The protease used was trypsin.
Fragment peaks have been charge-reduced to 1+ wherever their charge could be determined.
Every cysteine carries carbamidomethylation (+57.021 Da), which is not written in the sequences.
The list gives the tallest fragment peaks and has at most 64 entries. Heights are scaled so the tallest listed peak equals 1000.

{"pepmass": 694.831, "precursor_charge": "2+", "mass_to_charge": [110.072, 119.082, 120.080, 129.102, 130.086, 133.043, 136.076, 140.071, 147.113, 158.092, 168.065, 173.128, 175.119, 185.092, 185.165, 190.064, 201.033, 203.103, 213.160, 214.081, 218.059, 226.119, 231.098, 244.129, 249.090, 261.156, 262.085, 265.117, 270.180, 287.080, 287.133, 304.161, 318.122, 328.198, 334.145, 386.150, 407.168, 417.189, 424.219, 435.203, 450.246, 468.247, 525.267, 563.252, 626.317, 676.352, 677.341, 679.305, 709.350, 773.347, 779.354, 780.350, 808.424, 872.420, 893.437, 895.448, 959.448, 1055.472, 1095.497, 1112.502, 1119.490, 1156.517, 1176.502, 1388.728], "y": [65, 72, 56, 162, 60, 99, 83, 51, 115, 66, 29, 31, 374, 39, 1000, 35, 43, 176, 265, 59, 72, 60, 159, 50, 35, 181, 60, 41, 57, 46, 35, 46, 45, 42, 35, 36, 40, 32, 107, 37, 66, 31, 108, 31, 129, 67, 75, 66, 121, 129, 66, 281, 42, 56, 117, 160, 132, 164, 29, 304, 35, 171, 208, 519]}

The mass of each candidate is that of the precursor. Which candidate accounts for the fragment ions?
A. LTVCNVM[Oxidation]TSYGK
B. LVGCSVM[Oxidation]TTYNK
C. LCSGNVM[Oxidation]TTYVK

The answer is B.

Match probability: 99%
Labelled peaks: 129.102 = y1-H2O, 130.086 = y1-NH3, 133.043 = immonium C(cam), 136.076 = immonium Y, 147.113 = y1, 185.165 = a2, 213.160 = b2, 244.129 = y2-NH3, 261.156 = y2, 270.180 = b3, 334.145 = int. SVM[Oxidation], 424.219 = y3, 525.267 = y4, 626.317 = y5, 709.350 = y6-CH4SO, 773.347 = y6, 808.424 = y7-CH4SO, 872.420 = y7, 895.448 = y8-CH4SO, 959.448 = y8, 1112.502 = y10-CH4SO, 1119.490 = y9, 1176.502 = y10